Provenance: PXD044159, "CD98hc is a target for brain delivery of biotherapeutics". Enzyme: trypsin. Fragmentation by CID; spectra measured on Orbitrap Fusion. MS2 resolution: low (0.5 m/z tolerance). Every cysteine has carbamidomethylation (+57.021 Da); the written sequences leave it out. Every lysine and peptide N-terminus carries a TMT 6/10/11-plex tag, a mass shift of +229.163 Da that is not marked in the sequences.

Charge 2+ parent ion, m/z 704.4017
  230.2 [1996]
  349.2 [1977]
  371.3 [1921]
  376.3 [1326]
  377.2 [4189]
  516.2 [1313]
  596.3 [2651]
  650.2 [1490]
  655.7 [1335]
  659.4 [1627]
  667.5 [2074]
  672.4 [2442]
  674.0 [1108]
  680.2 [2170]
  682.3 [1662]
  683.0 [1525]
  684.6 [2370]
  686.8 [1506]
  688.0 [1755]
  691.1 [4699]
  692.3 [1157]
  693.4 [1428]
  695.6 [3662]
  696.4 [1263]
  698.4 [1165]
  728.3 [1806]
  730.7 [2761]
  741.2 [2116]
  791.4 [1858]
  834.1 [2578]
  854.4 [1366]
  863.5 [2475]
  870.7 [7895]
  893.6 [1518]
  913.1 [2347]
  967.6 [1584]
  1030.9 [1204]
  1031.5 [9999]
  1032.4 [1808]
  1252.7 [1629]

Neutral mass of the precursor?
1406.789 Da, from (m/z − 1.00728) × 2.

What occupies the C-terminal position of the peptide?
Lysine, K.

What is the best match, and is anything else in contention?
1. FPANANSTK (very high, 98%)

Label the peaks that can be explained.
376.3: y1 | 863.5: y6 | 1031.5: y8 | 516.2: y8^2+ | 377.2: b1 | 659.4: b4 | 349.2: a1 | 695.6: p-H2O^2+